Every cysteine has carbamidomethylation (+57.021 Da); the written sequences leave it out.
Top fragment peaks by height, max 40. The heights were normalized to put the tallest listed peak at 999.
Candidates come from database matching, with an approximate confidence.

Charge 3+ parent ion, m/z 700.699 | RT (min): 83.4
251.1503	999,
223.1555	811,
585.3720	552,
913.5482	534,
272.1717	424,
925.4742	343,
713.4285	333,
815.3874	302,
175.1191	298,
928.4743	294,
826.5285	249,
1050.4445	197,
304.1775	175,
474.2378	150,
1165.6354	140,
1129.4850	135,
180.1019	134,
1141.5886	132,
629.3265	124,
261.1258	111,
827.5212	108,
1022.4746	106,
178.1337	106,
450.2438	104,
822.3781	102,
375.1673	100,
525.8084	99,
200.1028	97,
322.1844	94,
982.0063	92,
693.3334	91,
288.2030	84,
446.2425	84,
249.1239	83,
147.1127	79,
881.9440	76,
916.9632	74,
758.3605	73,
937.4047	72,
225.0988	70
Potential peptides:
#1 HLAQAGDELDHSIQPTLVR [0.99]
PTMs: none | Molecular formula: C90H146N28O30 | Theoretical neutral mass: 2099.0760 Da | Matched intensity: 65% | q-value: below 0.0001 | Source protein: BH3-interacting domain death agonist (Bid, Q9JLT6) | Protein positions: 90-108 | Protein's organism: Rattus norvegicus | Stretches of unproven order: A5-D7, P15-V18
Peak identities: b2 (251.1503); a2 (223.1555); y5 (585.3720); y8 (913.5482); y17++ (925.4742); y6 (713.4285); y1 (175.1191); y7 (826.5285); b3-H2O (304.1775); y10 (1165.6354); b4 (450.2438); b8 (822.3781); y9++ (525.8084); int(AQ) (200.1028); b3 (322.1844); y18++ (982.0063); b7 (693.3334); y17-NH3++ (916.9632); b14++ (758.3605); int(HS) (225.0988)

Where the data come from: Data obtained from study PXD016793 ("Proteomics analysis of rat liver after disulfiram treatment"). Sample: Rattus norvegicus. Conditions of this sample: strain: Sprague-Dawley; material: liver; treatment: disulfiram; dose: 100 mg/kg body weight; medium: standard diet; time: 12 weeks. Protein cleavage by trypsin. Peptides were fragmented with HCD and the spectra were recorded on Q Exactive.